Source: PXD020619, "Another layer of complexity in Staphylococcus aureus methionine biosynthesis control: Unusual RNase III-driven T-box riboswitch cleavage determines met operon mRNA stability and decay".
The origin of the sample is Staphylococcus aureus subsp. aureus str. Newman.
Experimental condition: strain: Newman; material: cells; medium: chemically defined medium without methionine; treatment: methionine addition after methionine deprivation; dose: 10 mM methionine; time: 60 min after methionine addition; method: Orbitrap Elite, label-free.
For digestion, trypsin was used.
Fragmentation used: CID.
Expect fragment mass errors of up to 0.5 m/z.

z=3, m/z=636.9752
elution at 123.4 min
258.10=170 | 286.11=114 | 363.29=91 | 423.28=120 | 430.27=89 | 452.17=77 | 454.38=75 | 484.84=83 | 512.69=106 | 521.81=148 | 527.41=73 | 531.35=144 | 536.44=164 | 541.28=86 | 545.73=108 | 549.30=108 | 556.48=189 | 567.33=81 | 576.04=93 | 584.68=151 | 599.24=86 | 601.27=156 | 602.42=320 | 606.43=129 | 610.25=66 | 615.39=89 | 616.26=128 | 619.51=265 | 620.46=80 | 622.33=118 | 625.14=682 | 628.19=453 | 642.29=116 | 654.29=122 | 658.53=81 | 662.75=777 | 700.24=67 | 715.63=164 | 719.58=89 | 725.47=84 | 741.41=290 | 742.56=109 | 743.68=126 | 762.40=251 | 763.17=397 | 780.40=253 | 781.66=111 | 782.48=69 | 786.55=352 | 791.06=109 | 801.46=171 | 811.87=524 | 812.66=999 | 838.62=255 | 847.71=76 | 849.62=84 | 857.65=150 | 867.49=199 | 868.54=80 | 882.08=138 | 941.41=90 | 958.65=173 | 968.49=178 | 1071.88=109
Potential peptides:
* [Carbamidomethyl]-ASLIEAVAETSDELM[Oxidation]EK 0.60
Measured neutral mass: 1907.904 Da
Identified fragments: {"423.28": "y3", "536.44": "y4", "780.40": "y6", "867.49": "y7", "968.49": "y8", "484.84": "y8²⁺", "549.30": "y9²⁺", "791.06": "y14²⁺", "847.71": "y15²⁺", "642.29": "b6", "741.41": "b7", "812.66": "b8", "941.41": "b9", "521.81": "b10²⁺", "762.40": "y6-H2O", "556.48": "b11-H2O²⁺", "882.08": "b16²⁺ or y16-H2O²⁺", "742.56": "b7 iso1", "868.54": "y7 iso1"}